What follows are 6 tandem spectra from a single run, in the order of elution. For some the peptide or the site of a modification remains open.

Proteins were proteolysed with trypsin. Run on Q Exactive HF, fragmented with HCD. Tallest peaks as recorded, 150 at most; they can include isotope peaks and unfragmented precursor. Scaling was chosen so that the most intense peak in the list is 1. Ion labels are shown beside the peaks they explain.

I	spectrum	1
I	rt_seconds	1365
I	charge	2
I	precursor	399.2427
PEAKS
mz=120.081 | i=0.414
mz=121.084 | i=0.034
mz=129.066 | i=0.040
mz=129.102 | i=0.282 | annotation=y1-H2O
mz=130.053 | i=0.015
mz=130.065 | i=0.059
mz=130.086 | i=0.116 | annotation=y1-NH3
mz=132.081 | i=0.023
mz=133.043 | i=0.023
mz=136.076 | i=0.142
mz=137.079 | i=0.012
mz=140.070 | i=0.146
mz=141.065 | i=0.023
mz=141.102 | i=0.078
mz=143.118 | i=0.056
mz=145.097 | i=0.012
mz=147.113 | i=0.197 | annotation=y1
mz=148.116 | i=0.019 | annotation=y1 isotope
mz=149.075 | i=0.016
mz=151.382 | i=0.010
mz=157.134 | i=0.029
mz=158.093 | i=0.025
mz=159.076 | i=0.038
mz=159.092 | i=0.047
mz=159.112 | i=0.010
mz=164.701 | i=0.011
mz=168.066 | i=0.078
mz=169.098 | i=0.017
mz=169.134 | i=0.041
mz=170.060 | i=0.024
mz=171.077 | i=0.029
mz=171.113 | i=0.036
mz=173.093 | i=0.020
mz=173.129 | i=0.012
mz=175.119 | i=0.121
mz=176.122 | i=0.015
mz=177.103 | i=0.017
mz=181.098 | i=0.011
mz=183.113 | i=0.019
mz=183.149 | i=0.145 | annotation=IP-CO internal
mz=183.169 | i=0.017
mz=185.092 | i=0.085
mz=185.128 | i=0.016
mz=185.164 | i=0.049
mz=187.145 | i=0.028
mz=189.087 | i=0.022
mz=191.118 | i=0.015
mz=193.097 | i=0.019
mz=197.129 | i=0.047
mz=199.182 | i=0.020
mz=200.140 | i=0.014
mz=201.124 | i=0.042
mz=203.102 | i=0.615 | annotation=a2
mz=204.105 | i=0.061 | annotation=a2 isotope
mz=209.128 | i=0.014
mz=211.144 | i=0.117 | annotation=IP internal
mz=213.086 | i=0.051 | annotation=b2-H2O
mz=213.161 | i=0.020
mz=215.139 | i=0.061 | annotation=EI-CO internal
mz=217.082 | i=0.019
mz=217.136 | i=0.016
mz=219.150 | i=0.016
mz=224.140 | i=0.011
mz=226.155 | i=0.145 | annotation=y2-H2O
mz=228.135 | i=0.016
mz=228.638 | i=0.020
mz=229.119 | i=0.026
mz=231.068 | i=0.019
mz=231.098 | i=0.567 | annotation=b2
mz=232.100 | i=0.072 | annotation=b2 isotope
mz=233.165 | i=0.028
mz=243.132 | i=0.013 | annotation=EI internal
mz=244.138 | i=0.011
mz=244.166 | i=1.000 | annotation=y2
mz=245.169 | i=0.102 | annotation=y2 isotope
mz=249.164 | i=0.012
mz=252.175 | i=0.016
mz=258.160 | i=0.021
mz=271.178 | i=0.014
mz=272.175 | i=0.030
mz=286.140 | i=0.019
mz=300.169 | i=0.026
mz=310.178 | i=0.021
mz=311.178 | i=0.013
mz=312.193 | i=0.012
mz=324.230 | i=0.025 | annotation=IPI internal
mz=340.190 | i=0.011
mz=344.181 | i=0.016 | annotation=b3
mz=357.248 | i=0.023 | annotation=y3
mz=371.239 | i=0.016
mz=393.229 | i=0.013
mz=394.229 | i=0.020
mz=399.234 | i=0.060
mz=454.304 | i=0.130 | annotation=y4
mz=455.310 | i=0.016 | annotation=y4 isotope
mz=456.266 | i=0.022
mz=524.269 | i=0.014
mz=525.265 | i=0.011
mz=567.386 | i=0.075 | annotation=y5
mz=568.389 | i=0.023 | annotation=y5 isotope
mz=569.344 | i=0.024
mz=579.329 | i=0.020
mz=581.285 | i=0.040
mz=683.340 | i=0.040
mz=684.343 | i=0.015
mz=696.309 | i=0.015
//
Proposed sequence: TEIPIPK (confidence 70%)

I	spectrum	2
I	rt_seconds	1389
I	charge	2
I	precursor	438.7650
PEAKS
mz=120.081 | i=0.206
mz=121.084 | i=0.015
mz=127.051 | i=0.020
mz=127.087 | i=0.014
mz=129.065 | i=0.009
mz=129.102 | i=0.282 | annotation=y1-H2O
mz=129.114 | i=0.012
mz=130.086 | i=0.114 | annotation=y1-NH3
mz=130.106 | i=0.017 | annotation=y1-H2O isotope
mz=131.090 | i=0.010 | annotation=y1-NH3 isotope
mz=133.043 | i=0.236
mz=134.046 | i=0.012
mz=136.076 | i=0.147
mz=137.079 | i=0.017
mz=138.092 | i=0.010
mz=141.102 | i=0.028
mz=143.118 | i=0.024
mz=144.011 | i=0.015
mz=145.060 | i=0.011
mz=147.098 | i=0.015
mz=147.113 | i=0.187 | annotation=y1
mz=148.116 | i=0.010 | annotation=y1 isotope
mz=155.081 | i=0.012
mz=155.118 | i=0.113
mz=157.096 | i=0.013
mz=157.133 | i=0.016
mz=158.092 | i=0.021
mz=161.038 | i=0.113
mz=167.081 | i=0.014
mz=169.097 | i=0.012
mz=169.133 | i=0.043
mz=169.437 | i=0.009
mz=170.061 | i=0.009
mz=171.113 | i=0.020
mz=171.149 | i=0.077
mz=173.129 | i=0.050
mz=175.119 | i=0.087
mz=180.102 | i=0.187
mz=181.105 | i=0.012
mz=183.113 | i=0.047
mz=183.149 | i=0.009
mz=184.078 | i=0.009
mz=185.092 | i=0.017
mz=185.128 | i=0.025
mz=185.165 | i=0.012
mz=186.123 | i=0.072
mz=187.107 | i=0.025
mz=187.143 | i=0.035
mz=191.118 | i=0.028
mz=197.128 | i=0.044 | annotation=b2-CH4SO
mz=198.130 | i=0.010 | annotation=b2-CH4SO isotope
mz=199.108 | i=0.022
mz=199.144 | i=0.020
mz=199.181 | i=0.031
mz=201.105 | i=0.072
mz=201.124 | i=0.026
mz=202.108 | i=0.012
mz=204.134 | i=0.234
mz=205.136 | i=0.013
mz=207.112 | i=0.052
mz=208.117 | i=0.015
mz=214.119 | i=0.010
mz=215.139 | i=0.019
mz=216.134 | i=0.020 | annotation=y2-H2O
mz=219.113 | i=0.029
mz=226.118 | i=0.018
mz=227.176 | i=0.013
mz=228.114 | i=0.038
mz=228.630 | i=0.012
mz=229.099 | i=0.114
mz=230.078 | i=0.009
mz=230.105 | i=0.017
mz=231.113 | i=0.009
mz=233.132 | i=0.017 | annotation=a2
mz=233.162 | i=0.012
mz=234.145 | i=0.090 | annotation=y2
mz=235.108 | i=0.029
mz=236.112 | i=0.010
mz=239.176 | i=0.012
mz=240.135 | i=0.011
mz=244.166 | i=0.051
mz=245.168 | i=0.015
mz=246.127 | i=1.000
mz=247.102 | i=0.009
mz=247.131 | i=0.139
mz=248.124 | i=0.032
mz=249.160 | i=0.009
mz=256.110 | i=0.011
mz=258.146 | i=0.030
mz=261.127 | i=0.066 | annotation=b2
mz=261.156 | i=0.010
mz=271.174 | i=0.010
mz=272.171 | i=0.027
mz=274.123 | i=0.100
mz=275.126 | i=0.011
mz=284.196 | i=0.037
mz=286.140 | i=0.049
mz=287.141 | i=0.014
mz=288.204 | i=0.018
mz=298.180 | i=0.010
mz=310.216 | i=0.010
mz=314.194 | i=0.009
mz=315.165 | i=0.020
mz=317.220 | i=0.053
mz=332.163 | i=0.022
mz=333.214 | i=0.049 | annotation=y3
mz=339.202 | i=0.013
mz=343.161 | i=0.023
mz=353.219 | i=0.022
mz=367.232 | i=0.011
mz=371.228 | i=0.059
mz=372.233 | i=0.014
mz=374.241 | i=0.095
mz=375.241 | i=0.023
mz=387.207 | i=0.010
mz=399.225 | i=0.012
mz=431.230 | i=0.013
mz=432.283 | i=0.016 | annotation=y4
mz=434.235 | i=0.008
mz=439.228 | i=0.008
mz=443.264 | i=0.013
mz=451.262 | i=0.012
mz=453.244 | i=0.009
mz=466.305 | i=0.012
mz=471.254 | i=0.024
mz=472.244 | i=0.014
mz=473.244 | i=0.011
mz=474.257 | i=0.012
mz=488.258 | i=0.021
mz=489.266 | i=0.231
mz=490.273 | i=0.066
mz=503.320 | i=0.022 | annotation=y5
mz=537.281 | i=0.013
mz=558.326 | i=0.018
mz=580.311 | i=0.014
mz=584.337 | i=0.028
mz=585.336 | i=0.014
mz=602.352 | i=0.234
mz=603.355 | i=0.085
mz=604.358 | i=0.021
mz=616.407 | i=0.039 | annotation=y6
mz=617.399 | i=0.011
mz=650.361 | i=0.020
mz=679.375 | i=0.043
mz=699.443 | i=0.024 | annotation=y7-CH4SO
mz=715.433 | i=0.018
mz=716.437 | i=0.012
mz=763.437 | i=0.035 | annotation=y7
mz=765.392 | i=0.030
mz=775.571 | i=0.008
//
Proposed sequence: IM[+15.9949]LAVVSK (confidence 90%)
Modified residues: oxidation on M2
Theoretical neutral mass: 875.5150 Da
Explained intensity: 16%
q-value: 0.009
Stretches of unproven order: none

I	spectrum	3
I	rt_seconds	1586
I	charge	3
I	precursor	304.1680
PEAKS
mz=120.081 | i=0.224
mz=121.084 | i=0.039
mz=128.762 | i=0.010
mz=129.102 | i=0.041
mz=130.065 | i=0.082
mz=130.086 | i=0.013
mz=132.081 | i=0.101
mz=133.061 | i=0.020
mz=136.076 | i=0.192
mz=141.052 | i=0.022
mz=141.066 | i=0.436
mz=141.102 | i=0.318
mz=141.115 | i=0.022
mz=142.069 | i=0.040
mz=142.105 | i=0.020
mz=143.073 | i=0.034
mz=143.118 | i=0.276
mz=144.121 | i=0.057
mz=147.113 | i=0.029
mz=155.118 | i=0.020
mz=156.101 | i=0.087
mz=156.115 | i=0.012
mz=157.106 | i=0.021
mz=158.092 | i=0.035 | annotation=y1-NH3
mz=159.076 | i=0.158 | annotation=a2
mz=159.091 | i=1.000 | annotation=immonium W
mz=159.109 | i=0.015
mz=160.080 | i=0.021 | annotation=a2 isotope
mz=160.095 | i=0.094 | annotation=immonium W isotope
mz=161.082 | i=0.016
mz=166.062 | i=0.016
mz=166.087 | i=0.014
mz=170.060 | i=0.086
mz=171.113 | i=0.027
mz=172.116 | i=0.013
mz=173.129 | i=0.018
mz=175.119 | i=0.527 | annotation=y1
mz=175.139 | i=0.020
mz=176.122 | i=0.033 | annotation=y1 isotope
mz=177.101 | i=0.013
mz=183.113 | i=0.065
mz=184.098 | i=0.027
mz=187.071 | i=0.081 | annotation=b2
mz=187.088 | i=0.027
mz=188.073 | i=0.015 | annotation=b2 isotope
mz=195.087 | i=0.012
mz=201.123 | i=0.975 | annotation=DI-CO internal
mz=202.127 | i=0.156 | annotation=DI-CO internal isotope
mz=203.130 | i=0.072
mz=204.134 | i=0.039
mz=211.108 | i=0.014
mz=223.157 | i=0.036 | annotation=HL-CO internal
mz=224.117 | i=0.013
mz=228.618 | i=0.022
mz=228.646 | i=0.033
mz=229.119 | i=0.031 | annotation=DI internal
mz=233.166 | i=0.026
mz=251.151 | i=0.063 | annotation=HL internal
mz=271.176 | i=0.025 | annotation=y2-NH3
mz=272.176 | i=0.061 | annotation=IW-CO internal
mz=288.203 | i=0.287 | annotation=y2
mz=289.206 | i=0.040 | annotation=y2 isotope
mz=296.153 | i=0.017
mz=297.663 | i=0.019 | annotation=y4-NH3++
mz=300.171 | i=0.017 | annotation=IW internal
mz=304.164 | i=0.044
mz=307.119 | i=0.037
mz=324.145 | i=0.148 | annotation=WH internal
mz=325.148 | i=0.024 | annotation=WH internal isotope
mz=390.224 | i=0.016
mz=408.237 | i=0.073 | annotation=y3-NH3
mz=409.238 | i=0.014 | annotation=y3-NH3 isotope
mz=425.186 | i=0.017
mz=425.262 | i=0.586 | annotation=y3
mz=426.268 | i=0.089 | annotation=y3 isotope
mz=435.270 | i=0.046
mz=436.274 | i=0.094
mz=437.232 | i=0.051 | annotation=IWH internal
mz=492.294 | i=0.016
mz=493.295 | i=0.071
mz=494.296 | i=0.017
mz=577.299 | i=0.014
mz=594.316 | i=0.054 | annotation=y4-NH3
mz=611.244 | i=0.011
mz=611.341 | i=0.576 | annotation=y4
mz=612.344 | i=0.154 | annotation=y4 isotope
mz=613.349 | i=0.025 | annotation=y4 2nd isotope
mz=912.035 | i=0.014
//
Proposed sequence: ADIWHLR (confidence 90%)
Modified residues: none
Theoretical neutral mass: 909.4821 Da
Explained intensity: 64%
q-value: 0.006
Stretches of unproven order: A1-D2

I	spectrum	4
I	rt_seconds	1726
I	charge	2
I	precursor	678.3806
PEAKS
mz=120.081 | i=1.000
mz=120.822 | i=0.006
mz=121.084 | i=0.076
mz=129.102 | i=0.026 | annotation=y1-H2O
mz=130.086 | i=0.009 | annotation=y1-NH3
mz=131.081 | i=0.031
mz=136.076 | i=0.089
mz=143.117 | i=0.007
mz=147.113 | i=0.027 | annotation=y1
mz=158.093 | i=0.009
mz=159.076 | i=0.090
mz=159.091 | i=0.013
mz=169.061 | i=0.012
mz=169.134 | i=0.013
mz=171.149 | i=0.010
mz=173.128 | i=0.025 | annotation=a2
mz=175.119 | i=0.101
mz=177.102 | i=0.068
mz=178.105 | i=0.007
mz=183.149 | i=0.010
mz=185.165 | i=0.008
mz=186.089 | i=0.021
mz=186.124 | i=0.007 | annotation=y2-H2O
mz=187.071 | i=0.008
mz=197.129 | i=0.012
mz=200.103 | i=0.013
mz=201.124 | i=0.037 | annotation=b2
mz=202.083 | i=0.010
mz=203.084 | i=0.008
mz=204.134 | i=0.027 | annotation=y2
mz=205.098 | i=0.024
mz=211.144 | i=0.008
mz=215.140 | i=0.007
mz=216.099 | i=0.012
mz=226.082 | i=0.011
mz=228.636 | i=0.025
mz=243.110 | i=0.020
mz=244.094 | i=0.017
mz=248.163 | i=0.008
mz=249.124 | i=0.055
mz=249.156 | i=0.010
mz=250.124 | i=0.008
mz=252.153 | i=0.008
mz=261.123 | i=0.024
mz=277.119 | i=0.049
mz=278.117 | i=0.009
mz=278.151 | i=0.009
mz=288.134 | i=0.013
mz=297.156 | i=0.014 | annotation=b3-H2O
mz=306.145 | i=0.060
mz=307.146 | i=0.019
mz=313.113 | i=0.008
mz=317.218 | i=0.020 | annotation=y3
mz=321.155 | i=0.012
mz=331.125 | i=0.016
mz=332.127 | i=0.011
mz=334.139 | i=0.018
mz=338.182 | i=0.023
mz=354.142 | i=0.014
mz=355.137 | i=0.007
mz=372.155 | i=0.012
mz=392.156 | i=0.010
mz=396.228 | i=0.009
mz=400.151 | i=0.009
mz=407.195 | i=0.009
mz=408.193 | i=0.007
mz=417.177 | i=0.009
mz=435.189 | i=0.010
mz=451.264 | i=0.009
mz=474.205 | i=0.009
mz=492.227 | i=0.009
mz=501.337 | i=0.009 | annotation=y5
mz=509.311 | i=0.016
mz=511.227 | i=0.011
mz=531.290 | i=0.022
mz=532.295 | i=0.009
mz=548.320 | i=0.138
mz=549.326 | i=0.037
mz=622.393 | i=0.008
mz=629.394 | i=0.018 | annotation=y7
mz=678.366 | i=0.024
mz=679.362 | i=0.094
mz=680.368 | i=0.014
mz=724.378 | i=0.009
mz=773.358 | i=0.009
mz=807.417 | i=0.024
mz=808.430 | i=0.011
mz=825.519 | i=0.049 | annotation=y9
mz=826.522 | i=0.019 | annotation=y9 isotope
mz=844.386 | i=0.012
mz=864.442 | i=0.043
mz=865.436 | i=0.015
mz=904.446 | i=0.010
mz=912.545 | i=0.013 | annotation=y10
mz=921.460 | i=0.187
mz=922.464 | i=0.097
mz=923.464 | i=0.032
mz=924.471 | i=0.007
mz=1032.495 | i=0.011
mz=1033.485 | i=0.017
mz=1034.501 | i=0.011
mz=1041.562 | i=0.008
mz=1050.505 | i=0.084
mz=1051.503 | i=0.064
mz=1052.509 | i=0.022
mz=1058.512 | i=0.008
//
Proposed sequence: ISNESPVGAAILGK (confidence 90%)
Modified residues: none
Theoretical neutral mass: 1354.7456 Da
Explained intensity: 8%
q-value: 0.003
Stretches of unproven order: I1-S2, N3-E4, P6-V7, G8-A9, A10-I11
Likely interfering peptide: TGFEGGQMPLYR [z=2] - 159.076: b2, 175.119: y1, 306.145: b3, 338.182: y2, 435.189: b4, 451.264: y3, 548.320: y4, 679.362: y5, 807.417: y6, 864.442: y7, 921.460: y8, 1050.505: y9

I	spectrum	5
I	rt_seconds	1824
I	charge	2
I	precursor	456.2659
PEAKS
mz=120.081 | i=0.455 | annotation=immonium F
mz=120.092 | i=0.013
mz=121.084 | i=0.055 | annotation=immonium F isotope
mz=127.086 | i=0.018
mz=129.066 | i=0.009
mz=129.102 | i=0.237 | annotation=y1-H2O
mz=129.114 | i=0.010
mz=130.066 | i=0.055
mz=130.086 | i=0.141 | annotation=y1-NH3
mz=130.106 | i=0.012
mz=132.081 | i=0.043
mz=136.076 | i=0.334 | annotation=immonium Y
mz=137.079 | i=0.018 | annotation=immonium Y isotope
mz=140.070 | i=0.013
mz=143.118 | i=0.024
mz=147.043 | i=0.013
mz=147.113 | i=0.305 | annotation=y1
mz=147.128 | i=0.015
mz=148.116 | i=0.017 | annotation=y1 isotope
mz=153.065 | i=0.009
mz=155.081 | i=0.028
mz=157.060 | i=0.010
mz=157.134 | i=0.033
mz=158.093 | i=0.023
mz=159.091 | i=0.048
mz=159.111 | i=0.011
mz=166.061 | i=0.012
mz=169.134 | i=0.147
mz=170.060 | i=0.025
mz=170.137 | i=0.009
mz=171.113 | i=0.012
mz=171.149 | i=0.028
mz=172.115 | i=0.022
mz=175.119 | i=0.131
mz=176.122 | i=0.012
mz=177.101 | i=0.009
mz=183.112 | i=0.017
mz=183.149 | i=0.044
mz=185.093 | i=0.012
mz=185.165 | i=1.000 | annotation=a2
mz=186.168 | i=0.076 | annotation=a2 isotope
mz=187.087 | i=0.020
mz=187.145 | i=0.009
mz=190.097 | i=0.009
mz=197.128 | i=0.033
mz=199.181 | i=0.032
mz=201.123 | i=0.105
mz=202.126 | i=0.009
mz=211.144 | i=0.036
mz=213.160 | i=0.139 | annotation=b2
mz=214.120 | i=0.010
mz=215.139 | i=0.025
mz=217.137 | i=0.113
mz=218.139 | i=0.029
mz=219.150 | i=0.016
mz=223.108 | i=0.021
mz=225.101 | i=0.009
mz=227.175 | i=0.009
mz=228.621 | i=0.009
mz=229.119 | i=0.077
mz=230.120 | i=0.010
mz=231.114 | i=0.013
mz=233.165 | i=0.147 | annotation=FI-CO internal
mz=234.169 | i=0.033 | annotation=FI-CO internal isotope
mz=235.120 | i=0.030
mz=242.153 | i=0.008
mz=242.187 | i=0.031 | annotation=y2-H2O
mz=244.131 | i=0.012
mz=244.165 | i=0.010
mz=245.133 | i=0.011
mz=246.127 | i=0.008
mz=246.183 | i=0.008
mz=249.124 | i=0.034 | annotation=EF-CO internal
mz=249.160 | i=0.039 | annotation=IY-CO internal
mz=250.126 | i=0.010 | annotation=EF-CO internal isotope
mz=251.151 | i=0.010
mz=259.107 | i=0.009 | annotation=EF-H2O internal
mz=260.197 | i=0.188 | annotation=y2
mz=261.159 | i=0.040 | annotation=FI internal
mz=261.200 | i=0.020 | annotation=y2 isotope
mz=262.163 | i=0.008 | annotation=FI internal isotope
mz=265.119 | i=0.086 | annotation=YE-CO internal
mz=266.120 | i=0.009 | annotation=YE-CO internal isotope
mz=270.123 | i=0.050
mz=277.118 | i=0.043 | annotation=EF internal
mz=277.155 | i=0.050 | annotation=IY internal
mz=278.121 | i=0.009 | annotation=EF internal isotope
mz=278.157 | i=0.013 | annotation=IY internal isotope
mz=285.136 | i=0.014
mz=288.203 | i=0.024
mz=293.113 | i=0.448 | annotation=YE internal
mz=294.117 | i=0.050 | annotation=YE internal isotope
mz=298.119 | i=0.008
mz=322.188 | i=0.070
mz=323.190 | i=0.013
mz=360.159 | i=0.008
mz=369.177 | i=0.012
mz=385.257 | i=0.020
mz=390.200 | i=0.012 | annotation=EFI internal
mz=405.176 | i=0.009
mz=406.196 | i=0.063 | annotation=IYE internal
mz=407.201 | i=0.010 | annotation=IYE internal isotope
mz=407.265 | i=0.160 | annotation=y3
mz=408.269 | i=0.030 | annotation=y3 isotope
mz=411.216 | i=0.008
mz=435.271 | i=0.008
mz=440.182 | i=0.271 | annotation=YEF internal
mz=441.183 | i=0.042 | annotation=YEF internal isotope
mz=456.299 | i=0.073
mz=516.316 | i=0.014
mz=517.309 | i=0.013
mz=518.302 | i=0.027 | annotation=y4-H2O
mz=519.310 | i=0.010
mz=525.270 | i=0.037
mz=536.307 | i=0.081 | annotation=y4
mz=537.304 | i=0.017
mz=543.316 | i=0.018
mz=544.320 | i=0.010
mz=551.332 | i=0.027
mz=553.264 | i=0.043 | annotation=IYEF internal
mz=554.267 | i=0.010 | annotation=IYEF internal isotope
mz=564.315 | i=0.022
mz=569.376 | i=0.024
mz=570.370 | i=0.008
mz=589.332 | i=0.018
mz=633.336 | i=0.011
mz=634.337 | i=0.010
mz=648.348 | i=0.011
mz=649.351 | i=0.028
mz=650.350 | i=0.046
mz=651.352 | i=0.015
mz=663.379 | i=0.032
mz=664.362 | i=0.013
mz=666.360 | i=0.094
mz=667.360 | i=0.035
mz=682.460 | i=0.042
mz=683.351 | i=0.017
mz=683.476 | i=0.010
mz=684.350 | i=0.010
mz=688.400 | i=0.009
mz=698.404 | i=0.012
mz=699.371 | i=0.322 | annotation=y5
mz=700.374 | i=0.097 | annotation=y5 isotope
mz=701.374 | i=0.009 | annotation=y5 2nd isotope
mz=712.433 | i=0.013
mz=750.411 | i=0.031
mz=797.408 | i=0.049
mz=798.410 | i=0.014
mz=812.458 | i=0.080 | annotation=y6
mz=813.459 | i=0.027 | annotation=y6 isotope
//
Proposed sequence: VIYEFIK (confidence 98%)
Modified residues: none
Theoretical neutral mass: 910.5164 Da
Explained intensity: 67%
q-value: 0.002
Stretches of unproven order: none

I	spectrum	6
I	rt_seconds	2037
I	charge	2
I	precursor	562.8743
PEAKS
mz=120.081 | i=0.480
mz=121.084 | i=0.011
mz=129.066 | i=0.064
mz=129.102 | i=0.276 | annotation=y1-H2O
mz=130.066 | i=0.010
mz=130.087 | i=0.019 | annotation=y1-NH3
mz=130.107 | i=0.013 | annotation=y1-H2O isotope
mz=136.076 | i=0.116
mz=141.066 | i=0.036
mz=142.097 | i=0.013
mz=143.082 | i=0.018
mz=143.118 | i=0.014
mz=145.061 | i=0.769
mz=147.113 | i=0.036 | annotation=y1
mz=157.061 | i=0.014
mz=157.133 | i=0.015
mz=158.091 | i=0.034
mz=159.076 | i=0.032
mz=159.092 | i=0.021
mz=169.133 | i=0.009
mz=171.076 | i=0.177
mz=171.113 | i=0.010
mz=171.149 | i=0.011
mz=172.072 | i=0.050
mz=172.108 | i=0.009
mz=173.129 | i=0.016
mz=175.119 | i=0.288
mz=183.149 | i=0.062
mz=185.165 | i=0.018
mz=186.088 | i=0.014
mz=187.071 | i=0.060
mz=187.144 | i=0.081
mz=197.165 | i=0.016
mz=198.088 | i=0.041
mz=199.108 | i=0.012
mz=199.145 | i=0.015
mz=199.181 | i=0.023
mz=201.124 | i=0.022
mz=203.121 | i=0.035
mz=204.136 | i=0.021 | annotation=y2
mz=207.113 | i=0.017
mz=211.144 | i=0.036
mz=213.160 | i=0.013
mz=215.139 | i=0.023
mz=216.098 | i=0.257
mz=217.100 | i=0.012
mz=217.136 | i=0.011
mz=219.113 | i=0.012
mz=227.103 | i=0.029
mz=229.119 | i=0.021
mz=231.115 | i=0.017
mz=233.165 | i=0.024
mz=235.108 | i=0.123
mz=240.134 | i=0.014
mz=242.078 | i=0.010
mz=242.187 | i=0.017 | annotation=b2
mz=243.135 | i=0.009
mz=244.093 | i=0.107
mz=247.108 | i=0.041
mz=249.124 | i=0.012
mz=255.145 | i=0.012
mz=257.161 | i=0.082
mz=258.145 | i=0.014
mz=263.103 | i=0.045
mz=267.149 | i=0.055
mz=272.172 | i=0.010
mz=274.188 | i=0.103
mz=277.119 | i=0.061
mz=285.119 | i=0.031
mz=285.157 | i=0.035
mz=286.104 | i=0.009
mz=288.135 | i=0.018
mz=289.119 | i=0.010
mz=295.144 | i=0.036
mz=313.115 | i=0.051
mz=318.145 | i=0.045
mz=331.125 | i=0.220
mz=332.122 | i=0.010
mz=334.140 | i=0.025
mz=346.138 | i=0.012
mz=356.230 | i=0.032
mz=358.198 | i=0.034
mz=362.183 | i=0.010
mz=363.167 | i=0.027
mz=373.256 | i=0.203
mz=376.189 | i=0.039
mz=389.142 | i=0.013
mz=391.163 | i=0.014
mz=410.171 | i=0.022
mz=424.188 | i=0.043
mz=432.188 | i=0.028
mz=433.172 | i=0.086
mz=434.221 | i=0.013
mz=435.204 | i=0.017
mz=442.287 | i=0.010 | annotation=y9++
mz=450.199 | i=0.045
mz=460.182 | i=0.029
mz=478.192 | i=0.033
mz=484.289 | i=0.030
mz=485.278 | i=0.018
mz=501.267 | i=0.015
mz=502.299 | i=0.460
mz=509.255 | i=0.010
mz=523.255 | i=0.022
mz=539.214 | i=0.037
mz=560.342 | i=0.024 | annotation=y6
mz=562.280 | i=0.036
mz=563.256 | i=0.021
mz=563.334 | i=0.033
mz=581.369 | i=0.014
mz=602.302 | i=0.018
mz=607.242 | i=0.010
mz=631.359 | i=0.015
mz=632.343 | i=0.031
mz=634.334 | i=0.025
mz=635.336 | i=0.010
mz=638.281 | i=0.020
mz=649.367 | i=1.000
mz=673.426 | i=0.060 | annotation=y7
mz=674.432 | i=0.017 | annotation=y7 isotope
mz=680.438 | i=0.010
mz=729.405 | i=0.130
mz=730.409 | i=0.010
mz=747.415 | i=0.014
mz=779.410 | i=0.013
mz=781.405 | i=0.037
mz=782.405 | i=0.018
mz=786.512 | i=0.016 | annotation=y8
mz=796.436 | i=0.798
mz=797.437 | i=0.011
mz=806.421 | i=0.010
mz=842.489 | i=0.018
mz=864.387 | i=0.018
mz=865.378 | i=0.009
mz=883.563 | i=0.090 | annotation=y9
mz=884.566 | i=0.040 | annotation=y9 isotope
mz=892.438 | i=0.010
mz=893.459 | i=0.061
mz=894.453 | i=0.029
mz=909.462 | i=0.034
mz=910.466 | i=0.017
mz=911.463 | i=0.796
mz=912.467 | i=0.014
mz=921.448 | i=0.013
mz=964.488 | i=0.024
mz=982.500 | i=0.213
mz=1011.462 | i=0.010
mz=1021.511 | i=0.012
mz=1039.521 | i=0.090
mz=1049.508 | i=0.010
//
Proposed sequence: KIPILGSLVGK (confidence 60%)
Likely interfering peptide: SGADFFEVVR [z=2] - 145.061: b2, 175.119: y1, 216.098: b3, 274.188: y2, 331.125: b4, 373.256: y3, 478.192: b5, 502.299: y4, 649.367: y5, 796.436: y6, 911.463: y7, 982.500: y8, 1039.521: y9